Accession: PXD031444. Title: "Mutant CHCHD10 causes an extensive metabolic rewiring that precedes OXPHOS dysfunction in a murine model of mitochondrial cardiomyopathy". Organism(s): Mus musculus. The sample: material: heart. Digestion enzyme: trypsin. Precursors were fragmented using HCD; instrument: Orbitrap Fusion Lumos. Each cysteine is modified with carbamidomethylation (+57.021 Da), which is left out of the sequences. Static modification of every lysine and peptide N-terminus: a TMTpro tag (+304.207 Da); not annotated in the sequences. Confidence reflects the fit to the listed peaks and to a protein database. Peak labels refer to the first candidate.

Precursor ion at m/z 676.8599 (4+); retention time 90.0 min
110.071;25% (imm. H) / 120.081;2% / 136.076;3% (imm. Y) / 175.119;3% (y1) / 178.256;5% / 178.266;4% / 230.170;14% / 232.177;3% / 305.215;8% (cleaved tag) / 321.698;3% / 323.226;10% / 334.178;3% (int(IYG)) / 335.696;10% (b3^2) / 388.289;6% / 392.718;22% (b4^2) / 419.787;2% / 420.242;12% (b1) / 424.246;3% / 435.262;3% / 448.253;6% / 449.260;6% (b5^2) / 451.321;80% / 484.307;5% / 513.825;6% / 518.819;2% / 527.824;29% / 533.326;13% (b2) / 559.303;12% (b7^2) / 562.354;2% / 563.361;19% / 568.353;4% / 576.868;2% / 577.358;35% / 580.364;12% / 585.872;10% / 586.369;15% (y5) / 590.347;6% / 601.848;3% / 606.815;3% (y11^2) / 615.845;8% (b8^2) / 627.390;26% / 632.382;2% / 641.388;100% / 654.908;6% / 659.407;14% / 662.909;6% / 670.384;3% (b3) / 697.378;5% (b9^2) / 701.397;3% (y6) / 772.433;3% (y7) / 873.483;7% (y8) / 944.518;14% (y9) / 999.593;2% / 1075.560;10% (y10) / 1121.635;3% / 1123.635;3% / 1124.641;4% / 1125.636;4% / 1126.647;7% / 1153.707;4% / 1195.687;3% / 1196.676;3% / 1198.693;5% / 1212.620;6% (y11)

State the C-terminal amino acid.
R (arginine).

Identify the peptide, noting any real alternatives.
* DIHNIYGLYVHMATADGLIQR 0.99

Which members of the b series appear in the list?
b1, b2, b3, b4, b5, b7, b8 and b9.

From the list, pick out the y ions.
y1, y5, y6, y7, y8, y9, y10 and y11.

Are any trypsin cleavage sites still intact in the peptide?
There are none.

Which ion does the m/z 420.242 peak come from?
m/z: 420.242 | Ion: b1 | Description: the first residue (D), charge 1+